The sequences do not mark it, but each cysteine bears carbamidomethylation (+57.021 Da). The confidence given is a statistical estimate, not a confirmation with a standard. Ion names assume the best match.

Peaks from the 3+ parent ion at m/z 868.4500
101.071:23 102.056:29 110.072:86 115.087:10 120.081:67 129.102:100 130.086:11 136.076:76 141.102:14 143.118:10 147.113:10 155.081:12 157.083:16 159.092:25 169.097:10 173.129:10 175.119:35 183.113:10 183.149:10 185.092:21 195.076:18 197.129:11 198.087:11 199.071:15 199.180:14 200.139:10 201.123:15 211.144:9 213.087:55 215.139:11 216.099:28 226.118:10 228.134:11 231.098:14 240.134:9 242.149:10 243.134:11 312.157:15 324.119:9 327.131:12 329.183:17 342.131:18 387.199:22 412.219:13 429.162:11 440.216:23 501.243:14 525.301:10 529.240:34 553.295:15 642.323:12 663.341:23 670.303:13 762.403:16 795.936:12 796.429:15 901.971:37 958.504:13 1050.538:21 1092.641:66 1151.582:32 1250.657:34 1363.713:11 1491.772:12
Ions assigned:
175.119  y1 +R
663.341  y6
762.403  y7 +V
1050.538  y9 +CK
1151.582  y10 +T
1250.657  y11 +V
1363.713  y12 +I
1491.772  y14 +GA
795.936  y15 2+ +V
901.971  y17 2+ +PD
958.504  y18 2+ +L
231.098  b2 +ET
213.087  b2-H2O
342.131  b3-H2O
429.162  b4-H2O
670.303  b6-H2O
102.056  a1
228.134  internal-VGA
242.149  internal-GAI
312.157  internal-PDV
329.183  internal-SQL
440.216  internal-PDVGA
553.295  internal-PDVGAI
101.071  imm. Q
Proposed peptide: ETESQLLPDVGAIVTCKVSSINSR, probability 0.99
Mods: only the fixed ones
Chemical formula: C109H187N31O40S
Theoretical neutral mass: 2602.3272 Da
Mass error: +0.4 ppm
Explained intensity: 36%
Source protein: Exosome complex component CSL4 (EXOSC1, Q9Y3B2)
Protein positions: 58-81
Protein's organism: Homo sapiens
Neutral mass: 2602.328 Da
Order not shown by the fragments: E1-T2, E3-L6, P8-D9, G11-A12, C16-K17, S19-S23

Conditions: The sample analysed here came from Homo sapiens. Sample conditions: material: peripheral blood mononuclear cells; treatment: inflammatory stimulation; extract: nuclear proteins; method: Q Exactive LC-MS/MS. The protease here was trypsin. Precursors were fragmented using HCD.